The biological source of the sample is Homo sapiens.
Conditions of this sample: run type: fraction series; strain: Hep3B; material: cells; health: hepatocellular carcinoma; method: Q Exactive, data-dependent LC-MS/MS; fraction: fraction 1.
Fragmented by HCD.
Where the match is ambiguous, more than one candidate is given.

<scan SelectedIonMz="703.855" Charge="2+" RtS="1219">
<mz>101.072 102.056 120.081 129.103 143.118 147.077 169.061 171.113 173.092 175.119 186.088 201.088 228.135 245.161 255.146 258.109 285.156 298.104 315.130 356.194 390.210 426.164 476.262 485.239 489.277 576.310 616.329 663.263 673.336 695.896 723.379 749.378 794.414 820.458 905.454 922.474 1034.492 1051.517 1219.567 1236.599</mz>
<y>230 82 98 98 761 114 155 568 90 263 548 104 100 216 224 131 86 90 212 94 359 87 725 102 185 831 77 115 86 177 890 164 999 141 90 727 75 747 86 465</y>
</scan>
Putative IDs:
- AVGQEQAFSVNTR | 99%
Modified residues: none
Intensity explained: 77%
Bond coverage: 10 of 12
Source protein: Filamin-C (FLNC, Q14315)
Location: 979-991
Species: Homo sapiens
Measured neutral mass: 1405.695 Da
Residues whose order the peaks leave open: A1-V2, N11-T12
Matched peaks:
| m/z | ion |
|---|---|
| 101.072 | Q immonium |
| 102.056 | E immonium |
| 120.081 | F immonium |
| 143.118 | a2 |
| 171.113 | b2 |
| 175.119 | y1 |
| 186.088 | GQ internal |
| 228.135 | b3 |
| 258.109 | QE internal |
| 285.156 | VGQ internal |
| 315.130 | GQE internal |
| 356.194 | b4 |
| 390.210 | y3 |
| 485.239 | b5 |
| 489.277 | y4 |
| 576.310 | y5 |
| 723.379 | y6 |
| 794.414 | y7 |
| 905.454 | y8-NH3 |
| 922.474 | y8 |
| 1034.492 | y9-NH3 |
| 1051.517 | y9 |
| 1219.567 | y11-NH3 |
| 1236.599 | y11 |